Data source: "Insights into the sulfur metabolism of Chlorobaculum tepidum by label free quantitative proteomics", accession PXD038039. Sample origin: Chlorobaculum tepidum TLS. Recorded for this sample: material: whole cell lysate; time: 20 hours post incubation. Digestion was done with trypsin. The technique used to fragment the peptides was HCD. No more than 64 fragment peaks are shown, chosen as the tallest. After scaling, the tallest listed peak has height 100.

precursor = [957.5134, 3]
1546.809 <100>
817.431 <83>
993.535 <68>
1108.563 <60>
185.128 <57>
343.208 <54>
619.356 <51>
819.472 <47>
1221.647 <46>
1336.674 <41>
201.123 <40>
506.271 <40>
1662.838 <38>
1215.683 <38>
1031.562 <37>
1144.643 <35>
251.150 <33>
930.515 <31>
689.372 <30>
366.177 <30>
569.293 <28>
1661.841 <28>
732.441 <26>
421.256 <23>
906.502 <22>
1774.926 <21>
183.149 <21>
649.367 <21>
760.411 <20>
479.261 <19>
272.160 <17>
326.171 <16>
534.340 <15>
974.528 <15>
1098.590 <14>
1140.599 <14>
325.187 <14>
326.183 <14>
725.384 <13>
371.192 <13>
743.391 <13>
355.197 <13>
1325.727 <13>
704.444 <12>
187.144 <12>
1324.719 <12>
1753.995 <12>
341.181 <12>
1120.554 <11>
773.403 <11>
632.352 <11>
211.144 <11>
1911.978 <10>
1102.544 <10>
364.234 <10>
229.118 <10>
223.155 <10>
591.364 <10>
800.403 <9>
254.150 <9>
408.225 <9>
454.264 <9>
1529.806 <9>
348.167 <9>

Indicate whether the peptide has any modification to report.
None to report.

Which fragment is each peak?
y3 +PAR at 343.208, y4 +Y at 506.271, y5 +L at 619.356, y6 +I at 732.441, y7 +S at 819.472, y8 +S at 906.502, y9 +S at 993.535, y10 +D at 1108.563, y11 +I at 1221.647, y12 +D at 1336.674, y13++ +I at 725.384, y14 +P at 1546.809, y15 +D at 1661.841, y16 +L at 1774.926, y17 +H at 1911.978, b2 +LA at 185.128, b3 +S at 272.160, b13 at 1324.719, y3-NH3 at 326.183, b3-H2O at 254.150, b4-H2O at 341.181, internal PI-CO at 183.149, internal SI at 201.123, internal PI at 211.144, internal IH-CO at 223.155, internal LD at 229.118, internal IH at 251.150, internal LDP at 326.171, internal IIH at 364.234, internal HLD at 366.177, internal GIIH at 421.256, internal IHLD at 479.261, b13 isotope at 1325.727, y15 isotope at 1662.838

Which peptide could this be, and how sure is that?
LASSFGIGIIHLDPIDIDSSSILYPAR, 99%